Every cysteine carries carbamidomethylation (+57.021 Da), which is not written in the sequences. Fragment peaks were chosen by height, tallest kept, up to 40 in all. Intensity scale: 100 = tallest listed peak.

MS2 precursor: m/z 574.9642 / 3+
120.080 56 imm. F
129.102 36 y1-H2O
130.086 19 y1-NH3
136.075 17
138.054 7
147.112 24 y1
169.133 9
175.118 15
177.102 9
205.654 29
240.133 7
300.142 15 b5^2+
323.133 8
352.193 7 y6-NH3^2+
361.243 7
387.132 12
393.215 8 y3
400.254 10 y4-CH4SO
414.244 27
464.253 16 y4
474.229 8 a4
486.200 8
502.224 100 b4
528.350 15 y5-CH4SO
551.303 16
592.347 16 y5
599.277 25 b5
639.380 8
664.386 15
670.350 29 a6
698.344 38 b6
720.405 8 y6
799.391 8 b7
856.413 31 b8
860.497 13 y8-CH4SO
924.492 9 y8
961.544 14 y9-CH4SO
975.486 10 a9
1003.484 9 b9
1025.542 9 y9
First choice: DRTEPVTGFQKAM[Oxidation]VK
Chance of being right: 99%
Modifications: oxidation on M13; Formula: C74H123N21O24S; Theoretical neutral mass: 1721.8771 Da; Precursor error: -3.6 ppm; Cleavages seen: 10 of 14; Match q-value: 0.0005; Taxon: Mus musculus; Residues the ladder does not order: D1-E4, M13-V14

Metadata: Organism(s): Mus musculus. The sample: treatment: anti-DBT antibody pull-down. Digestion enzyme: trypsin. Precursors were fragmented using HCD; instrument: Q Exactive.